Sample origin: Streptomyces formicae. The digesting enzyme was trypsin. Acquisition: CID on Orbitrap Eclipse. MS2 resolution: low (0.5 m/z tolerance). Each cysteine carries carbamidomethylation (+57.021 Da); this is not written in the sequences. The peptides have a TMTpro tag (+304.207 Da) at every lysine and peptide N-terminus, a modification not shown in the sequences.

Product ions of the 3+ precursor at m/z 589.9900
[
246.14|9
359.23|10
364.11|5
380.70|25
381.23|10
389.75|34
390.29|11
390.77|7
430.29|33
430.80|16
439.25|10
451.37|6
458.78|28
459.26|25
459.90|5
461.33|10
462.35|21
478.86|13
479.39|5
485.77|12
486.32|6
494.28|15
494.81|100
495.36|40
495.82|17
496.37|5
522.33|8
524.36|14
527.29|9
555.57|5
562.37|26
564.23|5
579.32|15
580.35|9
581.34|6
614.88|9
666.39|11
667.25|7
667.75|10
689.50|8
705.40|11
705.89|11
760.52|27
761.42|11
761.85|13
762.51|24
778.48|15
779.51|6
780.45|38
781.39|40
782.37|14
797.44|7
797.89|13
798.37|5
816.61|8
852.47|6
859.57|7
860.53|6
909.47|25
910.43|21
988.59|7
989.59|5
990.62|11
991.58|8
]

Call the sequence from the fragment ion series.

A precursor at m/z 589.9900 with charge 3+ means a neutral mass of 1766.948 Da.

Series: y; read from: C-terminus; start: water plus a proton (19.018):
y2 246.14: +227.12 = possibly A + R, or L/I + N, or Q + V
y3 359.23: +113.09 = L/I
y4 522.33: +163.10 = Y
y5 579.32: +56.99 = G
y6 666.39: +87.07 = S
y7 781.39: +115.00 = D
y8 852.47: +71.08 = A
y9 909.47: +57.00 = G
MH+ exceeds the last y ion by 858.49, corresponding to an open gap

Here is the b series, read from the N-terminus and starting from a proton (1.007):
b? 689.50: +688.49 = an open gap
b? 760.52: +71.02 = A
b? 859.57: +99.05 = V

Putting the steps together: {688.49}AVGADSGYL{227.12}. This is not a full sequence. L = Leu or Ile.

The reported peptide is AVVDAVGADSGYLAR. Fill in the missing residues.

The gap of 688.49 is [TMTpro]-AVVD, calculated 688.408.
The gap of 227.12 is AR, calculated 227.138.
The peptide's calculated mass is 1766.949 Da.

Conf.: 99%
Annotation:
  246.14 y2
  359.23 y3
  430.29 b6^2
  458.78 b7^2
  494.28 b8^2
  522.33 y4
  562.37 y5-NH3
  579.32 y5
  614.88 b11-H2O^2
  666.39 y6
  689.50 b4
  705.40 b12^2
  760.52 b5
  761.42 b5+i
  761.85 b13^2
  781.39 y7
  782.37 y7+i
  797.89 b14^2
  852.47 y8
  859.57 b6
  909.47 y9